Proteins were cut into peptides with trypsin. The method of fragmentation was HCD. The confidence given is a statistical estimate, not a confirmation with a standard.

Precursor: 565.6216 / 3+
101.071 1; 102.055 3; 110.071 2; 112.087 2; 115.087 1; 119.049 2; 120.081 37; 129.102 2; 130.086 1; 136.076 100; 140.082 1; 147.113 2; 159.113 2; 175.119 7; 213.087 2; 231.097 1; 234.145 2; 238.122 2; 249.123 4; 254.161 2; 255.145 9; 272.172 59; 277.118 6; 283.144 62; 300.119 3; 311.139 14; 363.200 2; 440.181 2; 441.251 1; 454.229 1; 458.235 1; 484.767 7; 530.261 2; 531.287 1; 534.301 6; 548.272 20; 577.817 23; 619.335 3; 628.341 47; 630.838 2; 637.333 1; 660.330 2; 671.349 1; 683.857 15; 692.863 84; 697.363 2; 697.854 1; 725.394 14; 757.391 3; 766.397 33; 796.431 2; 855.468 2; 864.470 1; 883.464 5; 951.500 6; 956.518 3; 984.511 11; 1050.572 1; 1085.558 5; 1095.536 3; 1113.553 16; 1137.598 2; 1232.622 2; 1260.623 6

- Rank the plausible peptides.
  YFETSVSRPGLGEPR [0.99]

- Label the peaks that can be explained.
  [(102.055, "E immonium"), (112.087, "R-NH3 immonium"), (120.081, "F immonium"), (136.076, "Y immonium"), (175.119, "y1+"), (213.087, "internal ET-H2O"), (231.097, "internal ET"), (249.123, "internal FE-CO"), (254.161, "y2-H2O+"), (255.145, "y2-NH3+"), (272.172, "y2+"), (277.118, "internal FE"), (283.144, "a2+"), (311.139, "b2+"), (363.200, "y7++"), (440.181, "b3+"), (441.251, "y8++"), (454.229, "internal PGLGE"), (458.235, "y4+"), (484.767, "y9++"), (534.301, "y10++"), (577.817, "y11++"), (619.335, "y12-H2O++"), (628.341, "y6+"), (683.857, "y13-H2O++"), (692.863, "y13++"), (725.394, "y7+"), (757.391, "y14-H2O++"), (766.397, "y14++"), (864.470, "y8-NH3+"), (951.500, "y9-NH3+"), (1050.572, "y10-NH3+"), (1137.598, "y11-NH3+")]

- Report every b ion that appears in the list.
  b2 and b3.